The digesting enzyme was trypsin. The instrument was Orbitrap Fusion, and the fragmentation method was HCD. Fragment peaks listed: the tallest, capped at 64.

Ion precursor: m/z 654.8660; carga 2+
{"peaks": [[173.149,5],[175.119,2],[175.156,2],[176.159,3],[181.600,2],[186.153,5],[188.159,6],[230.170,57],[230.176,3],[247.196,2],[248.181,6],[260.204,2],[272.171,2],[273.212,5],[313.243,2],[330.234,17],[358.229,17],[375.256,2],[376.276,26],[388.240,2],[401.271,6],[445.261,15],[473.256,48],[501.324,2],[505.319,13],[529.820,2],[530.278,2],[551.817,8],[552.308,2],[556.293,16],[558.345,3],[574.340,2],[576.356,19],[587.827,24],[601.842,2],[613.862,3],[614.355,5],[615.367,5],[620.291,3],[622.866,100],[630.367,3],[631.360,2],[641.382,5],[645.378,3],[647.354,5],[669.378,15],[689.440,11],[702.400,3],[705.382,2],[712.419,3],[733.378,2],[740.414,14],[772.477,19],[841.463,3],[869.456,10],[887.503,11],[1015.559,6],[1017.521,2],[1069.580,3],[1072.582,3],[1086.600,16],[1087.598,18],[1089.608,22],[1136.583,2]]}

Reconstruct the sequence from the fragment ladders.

The precursor's neutral mass is 1307.717 Da, given m/z 654.8660 and charge 2+.

Starting from water plus a proton (19.018), the y series reads from the C-terminus:
y1 376.276: +357.258 = K(+229.16)
y2 505.319: +129.043 = E
y3 576.356: +71.037 = A
y4 689.440: +113.084 = L/I
Delta mass, final y ion to intact peptide (MH+): 619.28 = a stretch that the mass alone does not identify

b series | from N-terminus | start H+ (1.007):
b1 358.229: +357.222 = Q with the terminal +229.16
b2 473.256: +115.027 = D
b3 620.291: +147.035 = M(+15.99)
b4 733.378: +113.087 = L/I
The gap from the last b ion to the whole peptide (MH+, less water) is 557.34, which corresponds to a stretch that the mass alone does not identify

[+229.1629]-QDM[+15.9949]LAEK[+229.1629] matches; calculated mass 1307.716 Da. The ladders do not distinguish L from I.

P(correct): 99%
Annotated peaks:
ion	m/z
precursor-CH4SO 2+	622.866
tag ion	230.170
b2	473.256
y1	376.276
y5-CH4SO	772.477
y3	576.356
b1	358.229
a1	330.234
b3-CH4SO	556.293
a2	445.261
b4-CH4SO	669.378
b5-CH4SO	740.414
y2	505.319
y6-CH4SO	887.503
y4	689.440
b6-CH4SO	869.456
y3-H2O	558.345
b3	620.291
a4	705.382
b4	733.378